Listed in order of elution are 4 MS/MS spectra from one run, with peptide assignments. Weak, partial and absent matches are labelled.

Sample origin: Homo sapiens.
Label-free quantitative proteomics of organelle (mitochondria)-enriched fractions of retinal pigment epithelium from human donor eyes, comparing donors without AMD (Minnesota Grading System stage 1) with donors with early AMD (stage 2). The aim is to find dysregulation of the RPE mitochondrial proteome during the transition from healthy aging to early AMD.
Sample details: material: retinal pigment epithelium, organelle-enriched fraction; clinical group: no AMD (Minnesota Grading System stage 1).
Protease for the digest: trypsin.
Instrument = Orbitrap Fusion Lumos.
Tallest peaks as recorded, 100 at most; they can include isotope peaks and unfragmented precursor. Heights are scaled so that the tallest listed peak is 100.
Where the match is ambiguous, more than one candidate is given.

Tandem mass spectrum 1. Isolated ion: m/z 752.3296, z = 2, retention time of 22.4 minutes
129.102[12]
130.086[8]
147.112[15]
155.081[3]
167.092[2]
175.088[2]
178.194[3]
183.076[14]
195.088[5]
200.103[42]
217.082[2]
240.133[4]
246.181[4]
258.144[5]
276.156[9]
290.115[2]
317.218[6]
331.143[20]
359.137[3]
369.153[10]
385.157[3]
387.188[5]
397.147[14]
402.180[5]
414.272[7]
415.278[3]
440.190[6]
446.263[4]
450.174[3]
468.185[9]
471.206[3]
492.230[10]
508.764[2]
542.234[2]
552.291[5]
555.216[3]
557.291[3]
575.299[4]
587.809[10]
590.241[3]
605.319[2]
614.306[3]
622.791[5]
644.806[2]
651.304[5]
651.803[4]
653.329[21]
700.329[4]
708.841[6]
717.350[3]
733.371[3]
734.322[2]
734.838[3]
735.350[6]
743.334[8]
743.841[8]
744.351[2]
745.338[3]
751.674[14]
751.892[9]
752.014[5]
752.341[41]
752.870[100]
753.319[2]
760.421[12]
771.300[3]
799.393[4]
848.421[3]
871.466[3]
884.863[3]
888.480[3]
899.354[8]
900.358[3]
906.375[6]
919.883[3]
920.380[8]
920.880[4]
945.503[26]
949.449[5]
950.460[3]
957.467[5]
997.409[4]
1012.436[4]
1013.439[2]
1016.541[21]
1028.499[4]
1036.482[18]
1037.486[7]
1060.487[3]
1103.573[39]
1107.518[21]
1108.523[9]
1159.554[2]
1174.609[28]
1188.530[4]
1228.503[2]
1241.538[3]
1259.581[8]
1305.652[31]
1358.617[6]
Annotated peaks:
129.102,y1-H2O
130.086,y1-NH3
147.112,y1
258.144,y2-H2O
276.156,y2
369.153,a4
387.188,y3-H2O
397.147,b4
440.190,a5
450.174,b9 2+
468.185,b5
492.230,y4
555.216,b6
605.319,y5
622.791,y11 2+
651.304,y12 2+
651.803,y12 2+ isotope
733.371,y6
743.334,precursor-H2O 2+
743.841,precursor-H2O 2+ isotope
771.300,b8
899.354,b9
900.358,b9 isotope
949.449,y8
950.460,y8 isotope
1012.436,b10
1013.439,b10 isotope
1036.482,y9
1037.486,y9 isotope
1107.518,y10
1108.523,y10 isotope
1228.503,b12
Match: SN(deam)GHASTDQLSEEK [secure, 98%]
Modified residues: deamidation on N2; Elemental formula: C59H94N18O28; Calculated mass: 1502.6485 Da; Backbone bonds with an ion: 10 of 13; Organism: Homo sapiens; Observed mass: 1502.645 Da; Residues the ladder does not order: S1-N2, T7-D8, S11-E12

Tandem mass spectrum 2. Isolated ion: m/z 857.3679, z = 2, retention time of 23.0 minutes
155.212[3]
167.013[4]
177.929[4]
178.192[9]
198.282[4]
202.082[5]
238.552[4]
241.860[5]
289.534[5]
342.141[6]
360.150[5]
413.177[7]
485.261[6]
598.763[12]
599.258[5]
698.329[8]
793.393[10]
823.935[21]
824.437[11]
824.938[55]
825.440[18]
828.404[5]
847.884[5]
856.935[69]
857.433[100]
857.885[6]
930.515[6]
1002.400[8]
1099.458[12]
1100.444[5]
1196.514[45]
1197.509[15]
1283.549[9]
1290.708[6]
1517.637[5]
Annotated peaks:
202.082,b2
342.141,b4-H2O
360.150,b4
413.177,b5-H2O
598.763,y11 2+
698.329,y6
1002.400,y9
1099.458,y10
1196.514,y11
1197.509,y11 isotope
1283.549,y12
Match: SNASASPPSGC(cam)PMHEGK [probable, 90%]
Modified residues: carbamidomethylation on C11; Elemental formula: C68H108N22O26S2; Calculated mass: 1712.7247 Da; Backbone bonds with an ion: 7 of 16; Organism: Homo sapiens; Observed mass: 1712.721 Da; Residues the ladder does not order: S1-N2, A3-S4, S9-C11, P12-K17

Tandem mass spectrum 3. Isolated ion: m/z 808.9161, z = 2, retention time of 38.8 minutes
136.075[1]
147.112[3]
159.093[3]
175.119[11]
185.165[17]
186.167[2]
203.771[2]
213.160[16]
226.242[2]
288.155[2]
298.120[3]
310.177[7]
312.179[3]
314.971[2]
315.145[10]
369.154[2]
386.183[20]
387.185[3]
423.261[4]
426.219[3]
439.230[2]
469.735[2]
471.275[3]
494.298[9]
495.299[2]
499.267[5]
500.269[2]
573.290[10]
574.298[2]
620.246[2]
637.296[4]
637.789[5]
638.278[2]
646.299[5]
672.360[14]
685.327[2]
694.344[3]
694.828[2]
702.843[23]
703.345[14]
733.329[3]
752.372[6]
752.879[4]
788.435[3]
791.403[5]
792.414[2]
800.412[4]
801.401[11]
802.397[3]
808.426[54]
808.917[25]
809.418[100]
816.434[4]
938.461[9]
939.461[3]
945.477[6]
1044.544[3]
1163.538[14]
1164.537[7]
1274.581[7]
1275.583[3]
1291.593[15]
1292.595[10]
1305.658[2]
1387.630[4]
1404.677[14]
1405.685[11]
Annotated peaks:
175.119,y1
185.165,a2
186.167,a2 isotope
213.160,b2
312.179,y2
426.219,y3
469.735,y7 2+
573.290,y4
574.298,y4 isotope
637.296,y11-H2O 2+
637.789,y11-NH3 2+
646.299,y11 2+
672.360,y5
702.843,y12 2+
703.345,y12 2+ isotope
752.372,y13 2+
752.879,y13 2+ isotope
800.412,precursor-NH3 2+
801.401,y6
808.917,precursor 2+
816.434,b8
938.461,y7
939.461,y7 isotope
945.477,b9
1044.544,b10
1163.538,y10
1164.537,y10 isotope
1274.581,y11-NH3
1275.583,y11-NH3 isotope
1291.593,y11
1292.595,y11 isotope
1305.658,b12
1404.677,y12
1405.685,y12 isotope
Match: IVLQN(-nh3)GAHEVFNHR [favoured, 70%]; none of these [outside chance, 30%]
Observed mass: 1615.818 Da

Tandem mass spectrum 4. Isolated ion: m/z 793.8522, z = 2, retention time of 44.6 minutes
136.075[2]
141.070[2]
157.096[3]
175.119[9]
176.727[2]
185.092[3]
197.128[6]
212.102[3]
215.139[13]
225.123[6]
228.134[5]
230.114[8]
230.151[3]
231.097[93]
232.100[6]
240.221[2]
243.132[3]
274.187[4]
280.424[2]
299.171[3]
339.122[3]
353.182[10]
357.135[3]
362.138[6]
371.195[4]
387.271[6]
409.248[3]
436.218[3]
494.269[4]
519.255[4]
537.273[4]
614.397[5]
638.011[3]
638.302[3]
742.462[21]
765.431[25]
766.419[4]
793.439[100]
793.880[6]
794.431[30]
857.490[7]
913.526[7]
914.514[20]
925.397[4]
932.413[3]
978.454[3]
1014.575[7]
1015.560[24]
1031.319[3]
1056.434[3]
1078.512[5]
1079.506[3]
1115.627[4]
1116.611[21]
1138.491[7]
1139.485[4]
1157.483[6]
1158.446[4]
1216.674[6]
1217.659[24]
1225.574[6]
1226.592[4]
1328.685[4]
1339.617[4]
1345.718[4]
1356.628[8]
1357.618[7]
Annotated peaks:
212.102,internal GAT-H2O
230.114,internal GAT
230.151,b2
231.097,y2
232.100,y2 isotope
299.171,b3-H2O
362.138,y3
1078.512,b11
1079.506,b11 isotope
1225.574,b12
1356.628,b13
Match: TKSESTSGATQFMPD [favoured, 65%]; none of these [outside chance, 35%]
Observed mass: 1585.690 Da